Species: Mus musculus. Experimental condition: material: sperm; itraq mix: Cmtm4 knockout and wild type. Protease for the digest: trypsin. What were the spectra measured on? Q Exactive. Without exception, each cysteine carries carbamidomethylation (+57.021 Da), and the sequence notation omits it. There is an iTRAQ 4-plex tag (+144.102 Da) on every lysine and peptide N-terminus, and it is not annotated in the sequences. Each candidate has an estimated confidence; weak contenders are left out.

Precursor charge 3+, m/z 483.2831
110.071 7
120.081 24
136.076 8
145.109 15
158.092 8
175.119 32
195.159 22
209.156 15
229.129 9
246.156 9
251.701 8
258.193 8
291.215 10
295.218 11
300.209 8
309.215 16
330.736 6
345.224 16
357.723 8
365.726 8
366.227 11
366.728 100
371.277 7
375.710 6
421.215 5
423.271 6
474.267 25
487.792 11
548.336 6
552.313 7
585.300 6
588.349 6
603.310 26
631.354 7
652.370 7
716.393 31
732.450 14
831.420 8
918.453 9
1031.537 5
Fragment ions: [(175.119, "y(1)"), (246.156, "y(2)"), (345.224, "y(3)"), (474.267, "y(4)"), (603.310, "y(5)"), (716.393, "y(6)"), (831.420, "y(7)"), (918.453, "y(8)"), (1031.537, "y(9)"), (209.156, "b(1)++"), (309.215, "b(3)++"), (732.450, "b(4)"), (366.728, "b(4)++"), (423.271, "b(5)++"), (487.792, "b(6)++"), (552.313, "b(7)++"), (158.092, "y(1)-NH3"), (229.129, "y(2)-NH3"), (585.300, "y(5)-H2O"), (300.209, "b(3)-H2O++"), (357.723, "b(4)-H2O++"), (145.109, "cleaved tag")]
Sequence: KLSDLEEVAR 0.99
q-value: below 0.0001; Protein match: Cilia- and flagella-associated protein 45 (Cfap45, Q9D9U9)